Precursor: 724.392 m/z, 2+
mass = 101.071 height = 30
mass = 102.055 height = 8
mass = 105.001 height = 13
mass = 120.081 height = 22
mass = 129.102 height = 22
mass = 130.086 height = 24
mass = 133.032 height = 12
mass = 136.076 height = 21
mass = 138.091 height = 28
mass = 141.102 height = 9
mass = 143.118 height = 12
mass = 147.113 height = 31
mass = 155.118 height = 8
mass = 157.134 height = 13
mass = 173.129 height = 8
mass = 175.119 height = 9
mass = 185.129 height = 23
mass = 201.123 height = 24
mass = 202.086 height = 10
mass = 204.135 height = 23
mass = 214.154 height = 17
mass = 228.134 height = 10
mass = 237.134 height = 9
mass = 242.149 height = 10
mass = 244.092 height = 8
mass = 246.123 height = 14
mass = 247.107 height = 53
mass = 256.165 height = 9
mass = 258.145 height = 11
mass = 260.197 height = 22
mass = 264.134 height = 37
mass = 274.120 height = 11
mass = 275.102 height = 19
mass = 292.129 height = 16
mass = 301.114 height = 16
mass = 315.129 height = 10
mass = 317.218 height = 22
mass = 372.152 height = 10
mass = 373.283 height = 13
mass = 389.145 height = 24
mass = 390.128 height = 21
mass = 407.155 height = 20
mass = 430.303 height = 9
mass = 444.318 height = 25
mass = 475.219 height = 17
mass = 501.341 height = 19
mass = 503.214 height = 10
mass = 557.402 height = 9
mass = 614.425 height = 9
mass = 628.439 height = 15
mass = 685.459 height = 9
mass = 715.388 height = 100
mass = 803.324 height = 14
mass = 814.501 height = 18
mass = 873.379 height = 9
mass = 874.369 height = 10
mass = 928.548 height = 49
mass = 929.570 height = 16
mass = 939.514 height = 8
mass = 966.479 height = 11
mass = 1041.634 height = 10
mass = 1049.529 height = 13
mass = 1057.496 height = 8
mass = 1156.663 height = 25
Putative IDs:
1. QYDINE(+57.02)AIALLK, favoured, 75%
Neutral mass: 1446.769 Da
Assigned peaks:
101.07,a1
129.10,y1-H2O
130.09,y1-NH3
136.08,imm Y
147.11,y1
157.13,int AI-CO
185.13,int AI
228.13,int IN
256.17,int AIA
260.20,y2
264.13,a2
274.12,b2-H2O
275.10,b2-NH3
292.13,b2
301.11,int NE(+57.02)
372.15,int NE(+57.02)A
373.28,y3
389.15,b3-H2O
390.13,b3-NH3
407.16,b3
444.32,y4
503.21,b4-NH3
557.40,y5
628.44,y6
715.39,p-H2O²⁺
803.32,b6-NH3
814.50,y7
873.38,b7-H2O
928.55,y8
1041.63,y9
1057.50,b9-H2O
1156.66,y10

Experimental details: Sample conditions: method: data-dependent acquisition. Digestion of the proteins employed trypsin. Ions fragmented via HCD.